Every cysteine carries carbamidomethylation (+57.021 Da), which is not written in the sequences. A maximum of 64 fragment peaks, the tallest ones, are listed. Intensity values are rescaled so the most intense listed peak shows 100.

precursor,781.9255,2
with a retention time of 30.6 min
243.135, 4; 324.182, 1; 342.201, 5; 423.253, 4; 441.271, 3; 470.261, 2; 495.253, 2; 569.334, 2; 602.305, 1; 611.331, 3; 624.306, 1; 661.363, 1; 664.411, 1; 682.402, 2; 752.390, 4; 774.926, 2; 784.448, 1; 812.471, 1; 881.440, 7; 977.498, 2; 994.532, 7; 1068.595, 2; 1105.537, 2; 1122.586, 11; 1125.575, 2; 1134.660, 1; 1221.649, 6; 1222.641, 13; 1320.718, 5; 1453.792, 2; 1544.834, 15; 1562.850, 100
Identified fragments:
y4 495.253
y5 +E 624.306
y6 +K 752.390
y7 +E 881.440
y8 +I 994.532
y9 +Q 1122.586
y10 +V 1221.649
y10++ 611.331
y11 +V 1320.718
b2 +EL 243.135
b3 +V 342.201
b4 +V 441.271
b5 +Q 569.334
b6 +I 682.402
b9 +EKE 1068.595
y8-NH3 977.498
y9-NH3 1105.537
b4-H2O 423.253
b6-H2O 664.411
parent 1562.850
internal VQIE 470.261
Sequences that fit: {"ELVVQIEKEYNAK": "high"}
PTMs: none
Formula: C70H115N17O23
Mass error: +0.8 ppm
Matched intensity: 81%
Backbone bonds with an ion: 8 of 12
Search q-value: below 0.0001
Organism: Flavobacterium johnsoniae
Order not shown by the fragments: E1-L2, Y10-K13

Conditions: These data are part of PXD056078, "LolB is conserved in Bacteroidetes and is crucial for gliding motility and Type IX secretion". Taxon: Flavobacterium johnsoniae. The protease used was trypsin. Spectra from timsTOF Pro.